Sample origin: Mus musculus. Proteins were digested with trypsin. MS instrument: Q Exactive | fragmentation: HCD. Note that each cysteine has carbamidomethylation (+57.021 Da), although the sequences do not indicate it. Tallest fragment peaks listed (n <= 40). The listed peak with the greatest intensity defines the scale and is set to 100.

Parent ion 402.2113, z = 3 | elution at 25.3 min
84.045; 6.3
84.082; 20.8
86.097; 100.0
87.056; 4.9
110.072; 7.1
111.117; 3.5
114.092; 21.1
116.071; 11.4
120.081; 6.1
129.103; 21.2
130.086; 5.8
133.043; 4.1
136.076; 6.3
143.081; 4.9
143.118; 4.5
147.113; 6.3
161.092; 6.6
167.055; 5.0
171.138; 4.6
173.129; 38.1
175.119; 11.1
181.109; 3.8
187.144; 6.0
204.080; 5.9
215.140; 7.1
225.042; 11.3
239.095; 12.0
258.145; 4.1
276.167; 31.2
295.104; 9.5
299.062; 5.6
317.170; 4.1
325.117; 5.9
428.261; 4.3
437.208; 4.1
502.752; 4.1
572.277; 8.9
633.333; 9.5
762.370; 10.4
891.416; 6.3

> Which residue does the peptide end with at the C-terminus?
R, that is, arginine.

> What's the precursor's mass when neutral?
1203.612 Da, obtained as 3 × (m/z − 1.00728).

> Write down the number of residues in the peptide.
Residue count: 11.

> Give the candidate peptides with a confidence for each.
1) LSLEEGGKDTR - 99%

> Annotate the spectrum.
  84.045 imm E-18
  84.082 imm K-17
  86.097 imm L/I
  173.129 a(2)
  175.119 y(1)
  276.167 y(2)
  317.170 y(6)(2+)
  437.208 y(8)-18(2+)
  502.752 y(9)(2+)
  633.333 y(6)
  762.370 y(7)
  891.416 y(8)

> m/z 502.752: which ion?
m/z 502.752, ion y(9)(2+), the last 9 residues (LEEGGKDTR), charge 2+.

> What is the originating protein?
Protein Aster-A (Gramd1a, Q8VEF1), residues 538 to 548.